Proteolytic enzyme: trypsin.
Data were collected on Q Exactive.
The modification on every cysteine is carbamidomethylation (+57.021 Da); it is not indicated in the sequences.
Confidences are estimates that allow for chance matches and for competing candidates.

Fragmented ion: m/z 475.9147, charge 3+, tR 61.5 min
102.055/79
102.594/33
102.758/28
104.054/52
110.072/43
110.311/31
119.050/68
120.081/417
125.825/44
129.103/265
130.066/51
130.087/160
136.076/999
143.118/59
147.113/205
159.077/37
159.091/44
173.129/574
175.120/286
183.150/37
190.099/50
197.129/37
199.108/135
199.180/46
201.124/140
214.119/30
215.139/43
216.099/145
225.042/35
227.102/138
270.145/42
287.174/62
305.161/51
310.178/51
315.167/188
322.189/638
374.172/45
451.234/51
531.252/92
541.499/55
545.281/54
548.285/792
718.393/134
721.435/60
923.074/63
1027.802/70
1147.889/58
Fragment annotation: [(175.12, "y1 +R"), (322.19, "y2 +F"), (451.23, "y3 +E"), (548.29, "y4 +P"), (718.39, "y6 +GI"), (159.08, "b2 +TG"), (216.10, "b3 +G"), (315.17, "b4 +V"), (545.28, "b6 +MV"), (305.16, "y2-NH3"), (287.17, "a4"), (199.11, "internal PE-CO"), (214.12, "internal GGV"), (227.10, "internal PE"), (374.17, "internal PEF"), (102.06, "Imm-E"), (104.05, "Imm-M"), (120.08, "Imm-F"), (136.08, "Imm-Y")]
Peptide: TGGVMVYGIPEFR
Match probability: 99%
Not ruled out: none
Theoretical neutral mass: 1424.7122 Da | Precursor mass error: +7.0 ppm | Bonds covered: 9 of 12